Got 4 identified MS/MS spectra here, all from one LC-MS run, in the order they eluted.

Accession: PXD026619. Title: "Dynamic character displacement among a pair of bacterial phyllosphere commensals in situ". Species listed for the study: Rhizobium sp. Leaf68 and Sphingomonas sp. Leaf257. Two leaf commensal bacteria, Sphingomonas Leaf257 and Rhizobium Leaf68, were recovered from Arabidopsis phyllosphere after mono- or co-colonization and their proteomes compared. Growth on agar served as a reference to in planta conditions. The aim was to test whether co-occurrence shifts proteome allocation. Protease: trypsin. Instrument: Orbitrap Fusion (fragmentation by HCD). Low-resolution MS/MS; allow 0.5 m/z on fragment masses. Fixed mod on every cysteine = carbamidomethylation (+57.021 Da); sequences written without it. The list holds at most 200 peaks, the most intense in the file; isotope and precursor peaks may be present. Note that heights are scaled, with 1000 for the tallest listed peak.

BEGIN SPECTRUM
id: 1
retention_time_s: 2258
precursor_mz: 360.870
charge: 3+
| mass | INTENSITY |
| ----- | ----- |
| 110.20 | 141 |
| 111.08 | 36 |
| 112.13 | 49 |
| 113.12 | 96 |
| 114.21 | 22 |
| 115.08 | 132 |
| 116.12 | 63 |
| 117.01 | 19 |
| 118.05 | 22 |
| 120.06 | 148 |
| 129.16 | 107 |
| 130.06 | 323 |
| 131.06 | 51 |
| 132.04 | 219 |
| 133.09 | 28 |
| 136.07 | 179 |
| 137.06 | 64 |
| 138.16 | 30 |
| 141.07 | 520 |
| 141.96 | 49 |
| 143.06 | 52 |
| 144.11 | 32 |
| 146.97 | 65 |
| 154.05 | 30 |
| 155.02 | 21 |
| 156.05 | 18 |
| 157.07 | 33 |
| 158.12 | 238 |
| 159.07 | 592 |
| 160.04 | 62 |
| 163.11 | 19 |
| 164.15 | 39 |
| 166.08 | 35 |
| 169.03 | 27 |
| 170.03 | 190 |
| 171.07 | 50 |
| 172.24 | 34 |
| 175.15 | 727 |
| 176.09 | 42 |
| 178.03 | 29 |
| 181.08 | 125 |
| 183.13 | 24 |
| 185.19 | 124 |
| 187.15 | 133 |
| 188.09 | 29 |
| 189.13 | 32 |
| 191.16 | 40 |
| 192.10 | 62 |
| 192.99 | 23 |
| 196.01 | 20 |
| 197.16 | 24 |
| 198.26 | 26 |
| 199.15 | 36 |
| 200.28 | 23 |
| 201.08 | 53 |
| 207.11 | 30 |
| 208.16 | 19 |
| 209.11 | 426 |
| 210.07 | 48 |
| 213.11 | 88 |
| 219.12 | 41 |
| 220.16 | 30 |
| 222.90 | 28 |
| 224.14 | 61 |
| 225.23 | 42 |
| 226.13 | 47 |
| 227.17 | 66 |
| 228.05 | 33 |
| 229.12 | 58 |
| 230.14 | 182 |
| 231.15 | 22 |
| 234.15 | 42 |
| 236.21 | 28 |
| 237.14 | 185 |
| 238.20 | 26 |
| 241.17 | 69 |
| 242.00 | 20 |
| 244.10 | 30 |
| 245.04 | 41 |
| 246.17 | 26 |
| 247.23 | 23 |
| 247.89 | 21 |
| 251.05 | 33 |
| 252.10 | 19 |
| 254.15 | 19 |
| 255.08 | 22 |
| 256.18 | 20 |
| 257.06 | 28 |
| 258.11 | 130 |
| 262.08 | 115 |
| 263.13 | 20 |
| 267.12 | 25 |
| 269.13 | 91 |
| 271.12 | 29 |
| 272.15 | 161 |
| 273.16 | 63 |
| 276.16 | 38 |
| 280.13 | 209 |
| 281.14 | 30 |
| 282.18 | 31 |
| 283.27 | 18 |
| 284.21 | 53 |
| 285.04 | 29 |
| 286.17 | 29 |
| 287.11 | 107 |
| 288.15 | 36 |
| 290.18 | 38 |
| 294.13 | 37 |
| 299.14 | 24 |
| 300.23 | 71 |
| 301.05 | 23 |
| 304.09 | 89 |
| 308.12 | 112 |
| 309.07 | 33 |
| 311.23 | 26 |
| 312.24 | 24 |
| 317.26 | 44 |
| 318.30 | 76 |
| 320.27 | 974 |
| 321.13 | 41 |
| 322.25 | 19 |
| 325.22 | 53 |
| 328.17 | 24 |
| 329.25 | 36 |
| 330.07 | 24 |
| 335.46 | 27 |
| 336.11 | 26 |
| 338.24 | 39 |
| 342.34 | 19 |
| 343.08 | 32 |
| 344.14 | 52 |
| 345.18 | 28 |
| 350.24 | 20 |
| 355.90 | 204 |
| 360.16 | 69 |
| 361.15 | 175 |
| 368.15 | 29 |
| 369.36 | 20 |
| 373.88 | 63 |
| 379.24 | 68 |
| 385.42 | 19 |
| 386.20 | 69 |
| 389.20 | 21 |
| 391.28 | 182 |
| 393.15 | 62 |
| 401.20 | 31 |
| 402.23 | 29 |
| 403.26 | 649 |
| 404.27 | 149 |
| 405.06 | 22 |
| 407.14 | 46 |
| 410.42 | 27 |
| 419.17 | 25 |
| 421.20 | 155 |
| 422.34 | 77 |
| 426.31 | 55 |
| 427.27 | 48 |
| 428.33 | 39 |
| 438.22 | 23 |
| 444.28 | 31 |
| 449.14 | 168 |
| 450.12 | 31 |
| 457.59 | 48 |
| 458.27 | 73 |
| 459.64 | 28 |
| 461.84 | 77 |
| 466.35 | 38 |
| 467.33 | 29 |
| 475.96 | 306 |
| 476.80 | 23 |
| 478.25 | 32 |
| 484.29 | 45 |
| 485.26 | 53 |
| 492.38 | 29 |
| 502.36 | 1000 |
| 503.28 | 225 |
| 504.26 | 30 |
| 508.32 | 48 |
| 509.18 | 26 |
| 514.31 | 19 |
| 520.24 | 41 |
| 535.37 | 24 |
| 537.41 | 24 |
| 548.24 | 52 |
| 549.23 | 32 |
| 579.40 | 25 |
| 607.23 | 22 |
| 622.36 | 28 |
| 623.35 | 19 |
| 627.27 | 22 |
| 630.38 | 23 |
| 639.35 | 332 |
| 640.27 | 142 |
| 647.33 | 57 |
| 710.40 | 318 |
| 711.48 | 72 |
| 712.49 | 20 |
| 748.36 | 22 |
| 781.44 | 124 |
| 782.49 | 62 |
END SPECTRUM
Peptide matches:
- IWAAHVVER: 99%
Calculated monoisotopic mass: 1079.5876 Da; Protein match: 3-isopropylmalate dehydratase large subunit (leuC, A0A7Y7QTC1)
Assignments: 110.20 [Imm-H]; 158.12 [y1-NH3]; 159.07 [Imm-W]; 175.15 [y1]; 272.15 [a2]; 300.23 [b2]; 304.09 [y2]; 320.27 [y5++]; 355.90 [y6++]; 391.28 [y7++]; 403.26 [y3]; 404.27 [y3 iso1]; 502.36 [y4]; 503.28 [y4 iso1]; 639.35 [y5]; 640.27 [y5 iso1]; 710.40 [y6]; 711.48 [y6 iso1]; 781.44 [y7]; 782.49 [y7 iso1]

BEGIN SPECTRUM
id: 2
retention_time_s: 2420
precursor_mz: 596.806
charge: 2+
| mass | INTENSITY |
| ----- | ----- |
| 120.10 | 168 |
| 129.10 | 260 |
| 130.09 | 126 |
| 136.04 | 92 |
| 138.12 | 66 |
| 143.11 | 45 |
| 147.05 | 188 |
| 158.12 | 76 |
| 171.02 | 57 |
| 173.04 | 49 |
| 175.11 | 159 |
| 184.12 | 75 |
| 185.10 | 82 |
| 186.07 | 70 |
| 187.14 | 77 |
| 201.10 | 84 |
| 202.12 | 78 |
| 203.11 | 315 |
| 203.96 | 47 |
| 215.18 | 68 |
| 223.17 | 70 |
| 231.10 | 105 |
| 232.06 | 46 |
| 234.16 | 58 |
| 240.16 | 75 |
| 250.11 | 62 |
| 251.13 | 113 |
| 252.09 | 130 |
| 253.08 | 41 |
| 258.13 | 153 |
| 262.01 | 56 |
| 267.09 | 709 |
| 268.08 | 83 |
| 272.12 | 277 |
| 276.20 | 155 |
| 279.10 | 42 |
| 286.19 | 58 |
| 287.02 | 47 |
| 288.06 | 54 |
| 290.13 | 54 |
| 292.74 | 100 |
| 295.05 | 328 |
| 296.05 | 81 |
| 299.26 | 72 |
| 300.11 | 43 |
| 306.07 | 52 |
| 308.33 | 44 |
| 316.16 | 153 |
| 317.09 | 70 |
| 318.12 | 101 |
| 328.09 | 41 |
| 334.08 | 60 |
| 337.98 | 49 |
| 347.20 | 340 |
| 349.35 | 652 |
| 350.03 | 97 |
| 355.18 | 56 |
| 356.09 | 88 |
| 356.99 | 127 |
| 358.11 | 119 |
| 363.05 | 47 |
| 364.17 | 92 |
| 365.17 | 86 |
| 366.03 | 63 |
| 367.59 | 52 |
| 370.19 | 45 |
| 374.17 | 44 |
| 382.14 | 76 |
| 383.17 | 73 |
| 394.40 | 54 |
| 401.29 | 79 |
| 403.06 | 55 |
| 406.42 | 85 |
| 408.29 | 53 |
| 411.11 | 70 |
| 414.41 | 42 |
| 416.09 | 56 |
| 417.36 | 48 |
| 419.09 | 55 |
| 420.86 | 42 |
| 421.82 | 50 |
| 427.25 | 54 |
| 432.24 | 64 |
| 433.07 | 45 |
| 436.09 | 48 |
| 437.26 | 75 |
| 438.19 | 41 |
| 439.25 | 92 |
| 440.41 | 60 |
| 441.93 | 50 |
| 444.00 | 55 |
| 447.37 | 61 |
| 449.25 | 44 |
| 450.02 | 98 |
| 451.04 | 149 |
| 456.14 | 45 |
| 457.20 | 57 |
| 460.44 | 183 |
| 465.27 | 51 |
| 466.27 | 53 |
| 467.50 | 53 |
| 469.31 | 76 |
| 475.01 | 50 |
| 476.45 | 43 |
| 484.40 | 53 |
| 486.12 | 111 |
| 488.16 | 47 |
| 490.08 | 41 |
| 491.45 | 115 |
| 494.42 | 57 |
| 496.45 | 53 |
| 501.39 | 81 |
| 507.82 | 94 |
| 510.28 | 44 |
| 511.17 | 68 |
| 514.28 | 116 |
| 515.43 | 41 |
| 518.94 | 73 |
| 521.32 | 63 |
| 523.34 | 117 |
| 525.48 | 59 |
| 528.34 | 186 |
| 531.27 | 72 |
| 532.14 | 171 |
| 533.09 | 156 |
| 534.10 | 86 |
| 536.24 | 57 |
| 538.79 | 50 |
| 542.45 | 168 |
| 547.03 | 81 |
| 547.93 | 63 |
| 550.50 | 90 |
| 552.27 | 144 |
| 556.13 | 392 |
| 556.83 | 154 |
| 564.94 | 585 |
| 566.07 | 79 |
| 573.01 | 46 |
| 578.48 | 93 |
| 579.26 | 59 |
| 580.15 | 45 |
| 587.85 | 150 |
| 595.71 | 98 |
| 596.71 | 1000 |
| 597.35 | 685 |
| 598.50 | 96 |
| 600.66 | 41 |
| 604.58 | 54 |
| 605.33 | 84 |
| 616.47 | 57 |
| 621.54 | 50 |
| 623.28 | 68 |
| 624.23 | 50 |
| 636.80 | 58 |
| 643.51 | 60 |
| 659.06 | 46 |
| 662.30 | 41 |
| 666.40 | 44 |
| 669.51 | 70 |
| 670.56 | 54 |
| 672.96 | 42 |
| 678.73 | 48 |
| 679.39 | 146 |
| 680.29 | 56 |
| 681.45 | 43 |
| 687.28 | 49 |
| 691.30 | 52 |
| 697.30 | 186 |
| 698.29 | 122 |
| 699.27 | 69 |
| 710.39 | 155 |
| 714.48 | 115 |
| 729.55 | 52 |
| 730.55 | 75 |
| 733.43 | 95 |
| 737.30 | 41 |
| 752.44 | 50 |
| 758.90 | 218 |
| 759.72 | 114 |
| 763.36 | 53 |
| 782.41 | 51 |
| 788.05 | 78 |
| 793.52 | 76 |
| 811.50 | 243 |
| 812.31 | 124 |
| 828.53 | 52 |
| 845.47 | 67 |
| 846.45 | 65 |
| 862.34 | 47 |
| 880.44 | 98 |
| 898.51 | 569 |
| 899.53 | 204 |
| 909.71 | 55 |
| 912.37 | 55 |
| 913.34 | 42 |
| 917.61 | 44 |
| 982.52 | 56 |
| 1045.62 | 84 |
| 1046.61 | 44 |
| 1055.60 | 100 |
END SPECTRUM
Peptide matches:
- M[+15.9949]FSTLHIAEK: 99%
Calculated monoisotopic mass: 1191.5958 Da; Protein match: DUF417 family protein (HKX05_13035, A0A7Y7QZ82)
Assignments: 129.10 [y1-H2O]; 147.05 [y1]; 258.13 [y2-H2O]; 267.09 [a2]; 276.20 [y2]; 295.05 [b2]; 347.20 [y3]; 364.17 [b3-H2O]; 382.14 [b3]; 465.27 [b4-H2O]; 587.85 [precursor-H2O++]; 710.39 [y6]; 733.43 [b6]; 811.50 [y7]; 812.31 [y7 iso1]; 898.51 [y8]; 899.53 [y8 iso1]; 1045.62 [y9]

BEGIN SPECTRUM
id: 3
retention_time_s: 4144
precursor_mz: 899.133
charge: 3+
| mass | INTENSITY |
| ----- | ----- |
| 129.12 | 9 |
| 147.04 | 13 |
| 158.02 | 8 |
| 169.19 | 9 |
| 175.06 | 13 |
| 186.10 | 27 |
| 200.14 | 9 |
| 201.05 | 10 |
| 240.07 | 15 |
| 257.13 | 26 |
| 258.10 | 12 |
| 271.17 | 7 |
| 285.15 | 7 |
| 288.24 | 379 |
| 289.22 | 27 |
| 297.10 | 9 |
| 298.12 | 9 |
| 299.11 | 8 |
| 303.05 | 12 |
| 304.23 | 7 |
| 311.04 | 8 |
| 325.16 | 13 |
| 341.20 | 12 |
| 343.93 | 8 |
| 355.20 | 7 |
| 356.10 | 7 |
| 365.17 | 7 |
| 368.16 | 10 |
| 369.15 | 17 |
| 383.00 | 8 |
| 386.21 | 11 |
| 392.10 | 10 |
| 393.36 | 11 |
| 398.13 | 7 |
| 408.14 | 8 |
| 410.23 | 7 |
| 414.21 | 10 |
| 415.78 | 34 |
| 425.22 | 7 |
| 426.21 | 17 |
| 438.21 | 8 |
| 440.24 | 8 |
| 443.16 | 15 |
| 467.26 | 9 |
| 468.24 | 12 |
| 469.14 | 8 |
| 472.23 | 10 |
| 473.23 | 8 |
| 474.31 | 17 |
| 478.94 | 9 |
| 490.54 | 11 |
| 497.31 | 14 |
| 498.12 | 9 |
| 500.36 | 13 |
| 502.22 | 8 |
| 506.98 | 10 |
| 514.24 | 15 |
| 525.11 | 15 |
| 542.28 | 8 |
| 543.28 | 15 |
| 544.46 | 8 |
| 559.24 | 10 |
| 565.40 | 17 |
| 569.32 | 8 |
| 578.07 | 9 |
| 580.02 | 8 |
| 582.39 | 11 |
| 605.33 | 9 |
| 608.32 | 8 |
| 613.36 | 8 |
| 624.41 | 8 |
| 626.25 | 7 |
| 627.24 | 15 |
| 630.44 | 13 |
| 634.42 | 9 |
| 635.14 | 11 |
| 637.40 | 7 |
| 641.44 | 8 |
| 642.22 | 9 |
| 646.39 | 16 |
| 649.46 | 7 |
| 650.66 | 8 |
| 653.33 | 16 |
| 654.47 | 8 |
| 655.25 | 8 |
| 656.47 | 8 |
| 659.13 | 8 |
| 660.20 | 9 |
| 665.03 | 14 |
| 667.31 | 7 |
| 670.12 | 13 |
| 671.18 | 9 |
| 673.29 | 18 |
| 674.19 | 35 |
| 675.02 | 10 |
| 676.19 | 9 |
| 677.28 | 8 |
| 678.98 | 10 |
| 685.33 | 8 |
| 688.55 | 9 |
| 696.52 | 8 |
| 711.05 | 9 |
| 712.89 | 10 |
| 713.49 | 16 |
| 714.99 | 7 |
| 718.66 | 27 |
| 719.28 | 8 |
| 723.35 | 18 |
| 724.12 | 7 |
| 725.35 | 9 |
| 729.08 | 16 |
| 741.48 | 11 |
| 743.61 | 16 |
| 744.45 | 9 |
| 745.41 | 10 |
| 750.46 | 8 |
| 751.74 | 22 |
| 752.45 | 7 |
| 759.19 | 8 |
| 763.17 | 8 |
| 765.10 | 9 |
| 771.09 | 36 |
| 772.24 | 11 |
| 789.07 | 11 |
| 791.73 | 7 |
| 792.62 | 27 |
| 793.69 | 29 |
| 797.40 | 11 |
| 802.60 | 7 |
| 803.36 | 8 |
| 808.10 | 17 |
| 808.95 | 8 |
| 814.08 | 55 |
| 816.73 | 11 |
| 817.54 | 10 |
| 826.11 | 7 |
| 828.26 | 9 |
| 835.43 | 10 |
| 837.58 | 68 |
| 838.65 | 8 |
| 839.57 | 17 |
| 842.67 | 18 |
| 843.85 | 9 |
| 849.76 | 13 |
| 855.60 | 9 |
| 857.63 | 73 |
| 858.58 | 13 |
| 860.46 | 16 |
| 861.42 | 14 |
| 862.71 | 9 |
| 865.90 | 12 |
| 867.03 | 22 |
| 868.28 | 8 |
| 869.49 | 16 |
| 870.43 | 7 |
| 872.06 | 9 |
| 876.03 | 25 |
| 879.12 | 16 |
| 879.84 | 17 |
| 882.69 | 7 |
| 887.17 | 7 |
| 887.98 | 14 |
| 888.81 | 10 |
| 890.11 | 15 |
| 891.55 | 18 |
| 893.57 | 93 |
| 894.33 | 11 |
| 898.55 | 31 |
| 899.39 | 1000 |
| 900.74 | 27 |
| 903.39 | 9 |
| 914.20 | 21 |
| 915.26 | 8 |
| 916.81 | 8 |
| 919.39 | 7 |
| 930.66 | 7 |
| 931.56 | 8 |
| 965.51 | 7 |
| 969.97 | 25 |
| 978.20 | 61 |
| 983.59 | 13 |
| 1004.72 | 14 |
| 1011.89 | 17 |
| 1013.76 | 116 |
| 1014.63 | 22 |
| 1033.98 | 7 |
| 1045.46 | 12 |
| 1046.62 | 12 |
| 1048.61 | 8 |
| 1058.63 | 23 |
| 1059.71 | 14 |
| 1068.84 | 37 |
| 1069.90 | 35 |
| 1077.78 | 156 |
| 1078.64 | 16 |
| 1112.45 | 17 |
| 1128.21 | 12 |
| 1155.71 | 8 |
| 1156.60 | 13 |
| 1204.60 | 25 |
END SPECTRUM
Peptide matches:
- ANAEGVQAQIKEQQAAIDRAEADLR: 99%
Calculated monoisotopic mass: 2694.3685 Da; Protein match: HlyD family secretion protein (N4G62_05415, A0ABU5LNE6)
Assignments: 186.10 [b2]; 257.13 [b3]; 288.24 [y2]; 415.78 [y7++]; 443.16 [b5]; 474.31 [y4]; 542.28 [b6]; 674.19 [y6]; 675.02 [y6 iso1]; 771.09 [y21+++]; 814.08 [y22+++]; 837.58 [y23+++]; 857.63 [y15++]; 893.57 [precursor-H2O+++]; 978.20 [y17++]; 1013.76 [y18++]; 1058.63 [y9]; 1059.71 [y9 iso1]; 1068.84 [y19-H2O++]; 1077.78 [y19++]

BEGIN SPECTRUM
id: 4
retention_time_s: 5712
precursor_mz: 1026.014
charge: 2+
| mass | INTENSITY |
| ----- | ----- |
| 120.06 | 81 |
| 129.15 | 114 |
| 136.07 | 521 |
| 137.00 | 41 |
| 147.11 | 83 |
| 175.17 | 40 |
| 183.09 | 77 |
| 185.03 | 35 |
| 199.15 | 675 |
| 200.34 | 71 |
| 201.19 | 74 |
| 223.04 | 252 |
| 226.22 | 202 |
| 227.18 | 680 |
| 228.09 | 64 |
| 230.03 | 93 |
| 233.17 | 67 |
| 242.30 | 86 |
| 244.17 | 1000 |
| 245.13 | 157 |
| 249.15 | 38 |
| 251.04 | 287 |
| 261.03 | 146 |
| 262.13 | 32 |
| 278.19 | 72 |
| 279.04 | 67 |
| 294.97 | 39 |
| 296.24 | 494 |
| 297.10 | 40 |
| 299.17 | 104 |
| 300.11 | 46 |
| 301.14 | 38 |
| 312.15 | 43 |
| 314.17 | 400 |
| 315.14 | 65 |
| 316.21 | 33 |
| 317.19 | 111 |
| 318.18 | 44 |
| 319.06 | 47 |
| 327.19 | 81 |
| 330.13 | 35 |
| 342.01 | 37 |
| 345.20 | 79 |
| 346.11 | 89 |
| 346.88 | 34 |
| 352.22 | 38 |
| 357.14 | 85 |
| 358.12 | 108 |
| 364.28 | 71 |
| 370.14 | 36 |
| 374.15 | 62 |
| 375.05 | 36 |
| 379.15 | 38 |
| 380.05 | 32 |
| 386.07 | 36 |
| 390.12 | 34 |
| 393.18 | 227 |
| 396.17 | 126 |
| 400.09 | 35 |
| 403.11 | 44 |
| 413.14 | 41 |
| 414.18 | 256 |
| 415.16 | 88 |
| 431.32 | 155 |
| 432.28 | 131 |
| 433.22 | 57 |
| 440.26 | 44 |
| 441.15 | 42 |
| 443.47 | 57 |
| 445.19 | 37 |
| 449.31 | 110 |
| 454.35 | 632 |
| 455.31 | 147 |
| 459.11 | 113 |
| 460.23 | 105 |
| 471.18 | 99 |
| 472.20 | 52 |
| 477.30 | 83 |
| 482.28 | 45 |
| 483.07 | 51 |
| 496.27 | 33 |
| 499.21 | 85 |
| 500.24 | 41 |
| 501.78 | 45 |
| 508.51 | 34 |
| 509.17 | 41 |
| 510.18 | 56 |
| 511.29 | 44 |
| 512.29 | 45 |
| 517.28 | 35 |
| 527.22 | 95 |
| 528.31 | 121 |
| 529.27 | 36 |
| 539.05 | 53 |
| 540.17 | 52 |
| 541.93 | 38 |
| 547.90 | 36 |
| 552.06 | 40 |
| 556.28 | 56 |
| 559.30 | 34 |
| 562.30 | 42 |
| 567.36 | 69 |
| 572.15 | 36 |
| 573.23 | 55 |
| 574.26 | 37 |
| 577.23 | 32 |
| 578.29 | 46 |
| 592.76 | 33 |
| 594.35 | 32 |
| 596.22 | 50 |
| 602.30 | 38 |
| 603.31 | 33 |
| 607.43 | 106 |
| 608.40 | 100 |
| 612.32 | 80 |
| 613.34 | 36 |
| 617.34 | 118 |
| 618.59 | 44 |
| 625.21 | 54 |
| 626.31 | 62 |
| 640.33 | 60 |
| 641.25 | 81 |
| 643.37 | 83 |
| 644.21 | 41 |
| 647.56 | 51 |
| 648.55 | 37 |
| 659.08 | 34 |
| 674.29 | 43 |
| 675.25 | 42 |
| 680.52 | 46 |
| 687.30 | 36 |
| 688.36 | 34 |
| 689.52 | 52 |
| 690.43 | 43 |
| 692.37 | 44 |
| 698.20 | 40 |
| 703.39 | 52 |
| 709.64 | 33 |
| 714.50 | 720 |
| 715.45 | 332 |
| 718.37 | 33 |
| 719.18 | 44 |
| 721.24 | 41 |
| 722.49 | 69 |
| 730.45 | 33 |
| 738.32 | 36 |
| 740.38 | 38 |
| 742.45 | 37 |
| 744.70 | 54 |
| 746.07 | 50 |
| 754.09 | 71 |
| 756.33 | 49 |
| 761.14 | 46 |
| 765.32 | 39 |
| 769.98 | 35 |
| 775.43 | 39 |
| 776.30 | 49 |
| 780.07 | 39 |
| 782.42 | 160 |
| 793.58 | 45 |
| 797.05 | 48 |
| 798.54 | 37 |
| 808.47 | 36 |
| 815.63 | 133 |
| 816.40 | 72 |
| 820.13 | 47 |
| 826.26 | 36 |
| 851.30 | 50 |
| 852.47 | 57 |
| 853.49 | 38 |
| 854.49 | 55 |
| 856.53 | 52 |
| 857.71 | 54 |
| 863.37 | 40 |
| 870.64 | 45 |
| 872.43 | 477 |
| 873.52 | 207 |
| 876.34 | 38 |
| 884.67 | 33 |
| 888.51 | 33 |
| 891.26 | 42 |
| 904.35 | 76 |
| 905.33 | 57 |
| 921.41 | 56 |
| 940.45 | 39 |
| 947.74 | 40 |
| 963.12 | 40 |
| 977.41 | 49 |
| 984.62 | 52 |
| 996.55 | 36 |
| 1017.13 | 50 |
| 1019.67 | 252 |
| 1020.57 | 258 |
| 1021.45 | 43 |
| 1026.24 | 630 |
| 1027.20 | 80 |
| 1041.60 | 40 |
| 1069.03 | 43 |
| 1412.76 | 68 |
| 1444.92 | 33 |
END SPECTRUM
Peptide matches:
- LLSYYNDYFGTPYPLPK: 99%
Calculated monoisotopic mass: 2050.0088 Da
Assignments: 120.06 [Imm-F]; 129.15 [y1-H2O]; 136.07 [Imm-Y]; 147.11 [y1]; 199.15 [a2]; 226.22 [y2-H2O]; 227.18 [b2]; 244.17 [y2]; 296.24 [b3-H2O]; 314.17 [b3]; 357.14 [y3]; 449.31 [a4]; 454.35 [y4]; 455.31 [y4 iso1]; 459.11 [b4-H2O]; 477.30 [b4]; 612.32 [a5]; 617.34 [y5]; 640.33 [b5]; 714.50 [y6]; 715.45 [y6 iso1]; 815.63 [y7]; 852.47 [b7-NH3]; 853.49 [b7-NH3 iso1]; 854.49 [y8-H2O]; 872.43 [y8]; 873.52 [y8 iso1]; 1019.67 [y9]